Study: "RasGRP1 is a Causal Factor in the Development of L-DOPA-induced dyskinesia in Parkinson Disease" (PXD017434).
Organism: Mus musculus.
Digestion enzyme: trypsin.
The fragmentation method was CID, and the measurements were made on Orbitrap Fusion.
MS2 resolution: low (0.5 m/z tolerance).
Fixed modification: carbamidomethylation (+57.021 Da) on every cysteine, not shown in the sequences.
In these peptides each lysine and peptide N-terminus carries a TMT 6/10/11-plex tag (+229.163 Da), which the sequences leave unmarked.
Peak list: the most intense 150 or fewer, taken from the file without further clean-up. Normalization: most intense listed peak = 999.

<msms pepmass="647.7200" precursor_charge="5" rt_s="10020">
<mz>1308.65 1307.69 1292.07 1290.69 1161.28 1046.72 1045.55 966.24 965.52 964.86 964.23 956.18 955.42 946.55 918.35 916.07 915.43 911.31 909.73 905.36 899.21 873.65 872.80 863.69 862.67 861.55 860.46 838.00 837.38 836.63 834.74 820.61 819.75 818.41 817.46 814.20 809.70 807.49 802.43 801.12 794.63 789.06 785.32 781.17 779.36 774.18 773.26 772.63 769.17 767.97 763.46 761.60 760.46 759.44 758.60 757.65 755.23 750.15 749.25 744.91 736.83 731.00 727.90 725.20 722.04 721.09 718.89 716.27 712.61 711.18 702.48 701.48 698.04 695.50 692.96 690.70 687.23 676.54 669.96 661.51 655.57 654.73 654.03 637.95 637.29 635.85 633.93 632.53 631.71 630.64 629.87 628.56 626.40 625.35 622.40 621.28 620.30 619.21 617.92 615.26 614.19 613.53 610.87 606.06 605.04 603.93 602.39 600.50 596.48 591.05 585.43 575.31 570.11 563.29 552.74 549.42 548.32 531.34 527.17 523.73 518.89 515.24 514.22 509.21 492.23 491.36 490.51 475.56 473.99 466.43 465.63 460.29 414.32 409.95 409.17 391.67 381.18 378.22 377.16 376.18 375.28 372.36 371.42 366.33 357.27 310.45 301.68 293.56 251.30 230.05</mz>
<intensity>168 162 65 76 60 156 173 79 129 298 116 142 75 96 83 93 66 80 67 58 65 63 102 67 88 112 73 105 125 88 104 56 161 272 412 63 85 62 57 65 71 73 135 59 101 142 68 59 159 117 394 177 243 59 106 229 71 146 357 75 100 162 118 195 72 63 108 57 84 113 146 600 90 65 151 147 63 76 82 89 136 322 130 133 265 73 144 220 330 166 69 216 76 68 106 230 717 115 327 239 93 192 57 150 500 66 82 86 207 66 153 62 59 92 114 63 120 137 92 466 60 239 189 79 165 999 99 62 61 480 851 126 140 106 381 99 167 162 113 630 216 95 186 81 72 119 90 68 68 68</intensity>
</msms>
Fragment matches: 376.18 y1, 491.36 y2, 620.30 y3, 749.25 y4, 617.92 y9^2, 701.48 y10^2, 916.07 y15^2, 460.29 b2, 531.34 b3, 760.46 b5, 817.46 b6, 1045.55 b8, 605.04 b9^2, 1307.69 b10, 602.39 y3-18, 1290.69 b10-17, 377.16 y1+i, 492.23 y2+i, 621.28 y3+i, 750.15 y4+i, 818.41 b6+i
Suggested sequence: TEATQGLDYVPSAGTIS(ph)PTSSLEEDK (65%) / TEATQGLDYVPSAGTISPTSS(ph)LEEDK (10%) / TEATQGLDYVPSAGT(ph)ISPTSSLEEDK (10%) / TEATQGLDYVPS(ph)AGTISPTSSLEEDK (5%)
These differ only in where the modification sits.
From protein: Microtubule-associated protein 1A (Map1a, Q9QYR6) | Protein positions: 879-904 | Species: Mus musculus | Measured neutral mass: 3233.564 Da